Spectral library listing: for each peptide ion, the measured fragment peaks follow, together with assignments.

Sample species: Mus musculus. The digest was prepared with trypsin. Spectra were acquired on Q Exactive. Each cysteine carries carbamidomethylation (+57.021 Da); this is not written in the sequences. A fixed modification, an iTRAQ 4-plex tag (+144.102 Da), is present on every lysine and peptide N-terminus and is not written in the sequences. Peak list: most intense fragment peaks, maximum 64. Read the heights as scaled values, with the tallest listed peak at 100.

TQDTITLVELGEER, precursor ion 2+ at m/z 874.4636
136.076	6	?
145.108	33	tag ion
158.092	4	y1-NH3
175.119	25	y1
187.071	5	?
215.139	8	?
218.161	17	a1
228.182	7	?
240.088	14	?
245.173	5	?
246.156	15	b1
273.167	18	?
274.151	6	?
284.124	5	?
286.139	5	?
287.135	4	y2-NH3
291.215	27	?
303.121	6	?
304.161	17	y2
343.078	5	?
344.203	8	?
373.222	6	?
374.216	6	b2
388.232	7	?
405.258	23	?
442.203	7	?
452.210	4	?
458.232	5	?
459.232	100	?
488.248	15	?
489.244	34	b3
490.224	5	y4
494.224	4	?
506.306	31	?
546.263	4	?
558.300	56	?
572.279	12	b4-H2O
590.292	11	b4
603.310	13	y5
617.289	9	?
619.391	10	?
661.345	6	?
685.362	6	b5-H2O
689.341	44	?
720.438	6	?
732.355	7	y6
745.347	18	?
777.459	16	?
786.412	12	b6-H2O
802.426	13	?
831.411	7	?
848.494	19	?
876.389	6	?
877.391	7	?
901.498	4	?
944.501	7	y8
947.562	13	?
1045.552	14	y9
1060.644	7	?
1158.637	7	y10
1191.692	4	?
1259.682	15	y11
1374.709	5	y12
1603.810	10	?
ID confidence: firm, 99%

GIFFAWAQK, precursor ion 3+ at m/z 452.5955
102.055	3	?
110.071	13	?
120.076	4	?
120.081	42	imm(F)
129.066	3	?
130.065	22	?
132.081	10	?
136.076	13	?
145.109	19	tag ion
153.066	4	?
154.048	5	?
155.093	5	?
156.054	3	?
159.092	100	imm(W)
163.119	3	?
170.060	13	?
174.135	3	a1
175.119	14	?
187.087	15	?
195.122	4	?
199.072	9	?
201.627	3	y2-NH3^2
202.130	22	b1
213.102	5	?
228.182	7	?
230.128	6	internal AW-CO
241.097	4	?
246.193	4	?
258.124	3	internal AW
259.111	4	?
259.152	5	?
287.220	20	a2
291.103	4	?
291.215	63	y1
301.198	4	?
315.215	40	b2
330.185	3	y4-NH3^2
335.145	3	?
350.223	4	?
353.157	5	?
372.236	9	?
401.263	12	y2-H2O
402.246	43	y2-NH3
416.840	4	?
419.274	17	y2
434.215	3	?
434.288	33	a3
434.852	7	?
435.219	7	?
447.234	8	?
455.275	5	?
461.281	3	?
462.283	79	b3
490.311	43	y3
524.001	3	?
538.310	3	?
546.309	3	?
559.294	3	?
581.356	27	a4
609.352	47	b4
634.330	6	?
676.390	8	y4
680.388	17	b5
752.957	3	?
ID confidence: firm, 99%